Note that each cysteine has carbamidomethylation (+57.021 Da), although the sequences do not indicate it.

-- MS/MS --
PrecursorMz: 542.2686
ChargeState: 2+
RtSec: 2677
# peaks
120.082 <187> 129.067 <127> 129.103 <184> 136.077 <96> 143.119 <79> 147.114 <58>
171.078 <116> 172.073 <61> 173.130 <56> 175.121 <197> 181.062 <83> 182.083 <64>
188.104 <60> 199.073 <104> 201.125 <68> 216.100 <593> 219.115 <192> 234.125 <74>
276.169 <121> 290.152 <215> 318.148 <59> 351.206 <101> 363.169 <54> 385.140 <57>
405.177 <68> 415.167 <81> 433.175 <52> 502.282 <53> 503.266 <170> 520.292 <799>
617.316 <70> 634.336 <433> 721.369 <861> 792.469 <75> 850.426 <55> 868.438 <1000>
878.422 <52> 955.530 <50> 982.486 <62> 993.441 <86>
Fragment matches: 120.082 is immonium F, 175.121 is y1, 188.104 is a2, 199.073 is b2-NH3, 216.100 is b2, 363.169 is b3, 433.175 is b4-NH3, 502.282 is y4-H2O, 503.266 is y4-NH3, 520.292 is y4, 634.336 is y5, 721.369 is y6, 850.426 is y7-H2O, 868.438 is y7, 982.486 is y8
Putative peptide: TNFSNPTFR - 99%
Molecular formula: C48H70N14O15
Mass error: +7.5 ppm
Intensity explained: 67%
Bonds covered: 6 of 8
Observed mass: 1082.523 Da

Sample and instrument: The peptides result from digestion with trypsin. The mass spectrometer used was Orbitrap Fusion Lumos, with HCD as the fragmentation method.